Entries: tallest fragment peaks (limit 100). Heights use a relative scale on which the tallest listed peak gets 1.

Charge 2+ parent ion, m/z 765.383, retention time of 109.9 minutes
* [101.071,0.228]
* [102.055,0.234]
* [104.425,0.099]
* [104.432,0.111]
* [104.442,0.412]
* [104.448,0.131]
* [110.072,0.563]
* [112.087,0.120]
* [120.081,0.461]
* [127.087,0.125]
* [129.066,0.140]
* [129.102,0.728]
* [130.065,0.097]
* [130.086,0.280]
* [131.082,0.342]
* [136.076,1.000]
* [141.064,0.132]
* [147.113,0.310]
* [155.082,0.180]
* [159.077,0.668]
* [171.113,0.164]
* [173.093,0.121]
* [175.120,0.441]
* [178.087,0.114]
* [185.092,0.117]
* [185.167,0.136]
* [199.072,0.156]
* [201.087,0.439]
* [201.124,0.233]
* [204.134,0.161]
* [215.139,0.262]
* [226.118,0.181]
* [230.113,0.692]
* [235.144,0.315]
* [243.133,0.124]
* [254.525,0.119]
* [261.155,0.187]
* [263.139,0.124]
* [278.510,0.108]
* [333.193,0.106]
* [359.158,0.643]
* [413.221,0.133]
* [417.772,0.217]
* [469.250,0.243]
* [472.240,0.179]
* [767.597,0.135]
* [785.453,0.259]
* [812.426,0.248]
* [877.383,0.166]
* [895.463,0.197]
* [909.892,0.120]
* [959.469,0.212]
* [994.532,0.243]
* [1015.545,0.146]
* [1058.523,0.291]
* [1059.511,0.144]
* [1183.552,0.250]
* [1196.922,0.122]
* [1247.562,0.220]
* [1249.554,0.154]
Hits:
  SAAEIVM(ox)TELHAGGK | 0.99
Modifications: oxidation on M7
Theoretical neutral mass: 1528.7555 Da
Intensity explained: 44%
Species: Bordetella bronchiseptica
Measured neutral mass: 1528.751 Da
Residues the ladder does not order: S1-A2, T8-L10, H11-A12
Interpreted peaks:
147.113  y1
204.134  y2
261.155  y3
469.250  y5
812.426  y8
959.469  y9
1058.523  y10
159.077  b2
230.113  b3
359.158  b4
472.240  b5
129.102  y1-H2O
130.086  y1-NH3
895.463  y9-CH4SO
994.532  y10-CH4SO
141.064  b2-H2O
131.082  a2
102.055  Imm-E
110.072  Imm-H

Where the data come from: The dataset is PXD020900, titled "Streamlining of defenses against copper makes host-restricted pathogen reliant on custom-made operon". Sample origin: Bordetella bronchiseptica. Sample details: material: cells; medium: Stainer-Scholte medium. The protein sample was treated with trypsin for digestion. What were the spectra measured on? Q Exactive.